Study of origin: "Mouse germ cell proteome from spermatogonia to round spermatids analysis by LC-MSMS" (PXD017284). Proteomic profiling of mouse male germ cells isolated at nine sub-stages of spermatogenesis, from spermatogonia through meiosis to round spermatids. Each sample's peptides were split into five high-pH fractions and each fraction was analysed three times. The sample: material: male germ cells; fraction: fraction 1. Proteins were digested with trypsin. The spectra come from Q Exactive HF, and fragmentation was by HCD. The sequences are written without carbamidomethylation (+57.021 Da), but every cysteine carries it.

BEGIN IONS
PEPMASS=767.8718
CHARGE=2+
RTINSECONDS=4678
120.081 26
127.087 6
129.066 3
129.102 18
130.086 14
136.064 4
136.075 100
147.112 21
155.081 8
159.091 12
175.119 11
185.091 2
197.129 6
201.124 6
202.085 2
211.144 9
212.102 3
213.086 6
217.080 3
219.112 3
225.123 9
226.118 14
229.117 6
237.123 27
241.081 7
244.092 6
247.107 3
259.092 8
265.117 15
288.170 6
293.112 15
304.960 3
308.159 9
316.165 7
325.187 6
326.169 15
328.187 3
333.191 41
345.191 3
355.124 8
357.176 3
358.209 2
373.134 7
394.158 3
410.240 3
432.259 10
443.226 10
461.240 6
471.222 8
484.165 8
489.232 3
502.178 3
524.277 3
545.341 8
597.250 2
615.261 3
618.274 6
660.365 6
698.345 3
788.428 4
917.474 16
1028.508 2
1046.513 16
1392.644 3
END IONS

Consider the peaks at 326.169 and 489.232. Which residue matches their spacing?
gap=163.063; residue=tyrosine (Y); residue mass=163.063

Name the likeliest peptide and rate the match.
(-17.03)-QLTYEEQDLVWK
Estimated confidence: confident

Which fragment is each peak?
y1-H2O 129.102
y1-NH3 130.086
immonium Y 136.075
y1 147.112
immonium W 159.091
a2 197.129
int DL-CO 201.124
b2 225.123
int DL 229.117
int TY-CO 237.123
int EE-H2O 241.081
int QD 244.092
int TY-H2O 247.107
int EE 259.092
int TY 265.117
int YE 293.112
b3-H2O 308.159
y2-NH3 316.165
b3 326.169
int DLV 328.187
y2 333.191
int EQD-H2O 355.124
int QDL 357.176
int EQD 373.134
int TYE 394.158
y3 432.259
a4 461.240
b4-H2O 471.222
b4 489.232
int EEQD 502.178
y4 545.341
b5 618.274
y5 660.365
y6 788.428
y7 917.474
y8-H2O 1028.508
y8 1046.513

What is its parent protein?
Phosphatidylinositol 3-kinase catalytic subunit type 3 (Pik3c3, Q6PF93), residues 307 to 318.

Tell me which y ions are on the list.
y1, y2, y3, y4, y5, y6, y7 and y8.

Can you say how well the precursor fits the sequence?
Since the calculated m/z is 767.8748, the error works out to -4.0 ppm.

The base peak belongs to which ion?
The ion immonium Y gives the peak at m/z 136.075; it corresponds to the immonium ion of tyrosine.